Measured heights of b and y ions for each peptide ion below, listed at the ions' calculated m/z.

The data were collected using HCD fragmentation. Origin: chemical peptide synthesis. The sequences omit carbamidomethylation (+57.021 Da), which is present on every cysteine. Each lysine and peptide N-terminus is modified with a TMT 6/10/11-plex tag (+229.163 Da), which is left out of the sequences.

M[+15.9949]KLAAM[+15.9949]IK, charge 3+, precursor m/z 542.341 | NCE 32
(318.701 70) y3++
(367.735 230) b2++
(376.276 710) y1
(377.206 120) b1
(424.277 570) b3++
(459.796 1000) b4++
(489.360 540) y2
(495.315 620) b5++
(568.832 320) b6++
(624.909 530) y7++
(636.395 320) y3
(707.432 470) y4
(778.469 330) y5
(891.553 110) y6

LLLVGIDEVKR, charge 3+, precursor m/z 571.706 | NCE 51
(175.119 590) y1
(266.692 20) y2++
(316.226 60) y3++
(343.254 970) b1
(380.748 140) y4++
(456.338 1000) b2
(523.314 20) y7++
(532.377 30) y2
(569.422 620) b3
(572.848 20) y8++
(629.390 10) y9++
(631.445 50) y3
(668.491 120) b4
(685.932 10) y10++
(725.512 150) b5
(760.488 100) y4
(875.515 40) y5
(953.623 40) b7
(988.599 40) y6
(1045.620 70) y7
(1082.666 10) b8
(1144.689 50) y8
(1257.773 20) y9

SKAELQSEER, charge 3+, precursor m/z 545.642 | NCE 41
(175.119 1000) y1
(304.162 720) y2
(317.202 70) b1
(337.734 70) b2++
(373.252 100) b3++
(433.204 40) y3
(437.774 780) b4++
(494.316 340) b5++
(520.236 110) y4
(558.345 400) b6++
(601.861 210) b7++
(648.295 90) y5
(659.862 40) y9++
(666.382 150) b8++
(761.379 180) y6
(874.540 50) b4
(890.421 70) y7
(961.458 100) y8

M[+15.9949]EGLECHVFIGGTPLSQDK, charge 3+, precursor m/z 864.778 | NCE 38
(376.276 680) y1
(377.206 20) b1
(458.769 80) y6++
(491.303 180) y2
(506.248 320) b2
(551.747 1000) b7++
(563.270 70) b3
(601.281 430) b8++
(619.361 170) y3
(674.815 250) b9++
(676.354 130) b4
(706.393 360) y4
(788.378 20) b12++
(805.396 370) b5
(819.477 90) y5
(916.530 680) y6
(965.427 560) b6
(1017.578 30) y7
(1074.599 80) y8
(1102.486 40) b7
(1131.621 360) y9
(1244.705 90) y10
(1391.773 100) y11

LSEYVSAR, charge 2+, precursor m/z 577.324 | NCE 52
(175.119 1000) y1
(246.156 100) y2
(333.188 70) y3
(343.254 290) b1
(430.286 340) b2
(432.257 60) y4
(559.329 750) b3
(595.320 90) y5
(722.392 170) b4
(811.394 30) y7